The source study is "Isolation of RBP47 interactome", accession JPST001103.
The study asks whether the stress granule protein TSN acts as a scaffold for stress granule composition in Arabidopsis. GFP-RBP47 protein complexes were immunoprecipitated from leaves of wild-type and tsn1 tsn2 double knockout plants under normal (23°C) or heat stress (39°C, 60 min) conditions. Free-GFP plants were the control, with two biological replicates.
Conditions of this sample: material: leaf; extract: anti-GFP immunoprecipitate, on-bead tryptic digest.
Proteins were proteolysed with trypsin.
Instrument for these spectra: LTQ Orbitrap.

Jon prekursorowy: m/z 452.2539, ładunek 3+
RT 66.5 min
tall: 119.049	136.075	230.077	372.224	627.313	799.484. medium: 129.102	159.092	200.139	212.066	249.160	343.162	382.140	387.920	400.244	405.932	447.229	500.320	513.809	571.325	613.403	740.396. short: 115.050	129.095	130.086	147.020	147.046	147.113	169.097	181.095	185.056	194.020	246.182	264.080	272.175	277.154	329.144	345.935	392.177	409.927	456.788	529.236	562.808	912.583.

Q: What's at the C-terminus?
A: That is lysine (K).

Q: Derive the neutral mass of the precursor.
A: Mass (neutral) 1353.740 Da, computed as (m/z − 1.00728) × 3.

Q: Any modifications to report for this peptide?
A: No modification to report.

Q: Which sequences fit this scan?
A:
1. GGVDNIWIKPGAK, 99%

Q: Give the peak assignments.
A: y1 +K 147.113, y4 +PGA 372.224, y5 +K 500.320, y6 +I 613.403, y7 +W 799.484, y7++ 400.244, y8++ +I 456.788, y9++ +N 513.809, y10++ +D 571.325, b2 +GG 115.050, b4 +VD 329.144, y1-H2O 129.102, y1-NH3 130.086, y2-H2O 200.139, y10-NH3++ 562.808, DNI internal 343.162, imm(W) 159.092

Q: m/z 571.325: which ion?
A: m/z 571.325 is assigned as y10++, that is, the last 10 residues (DNIWIKPGAK), charge 2+.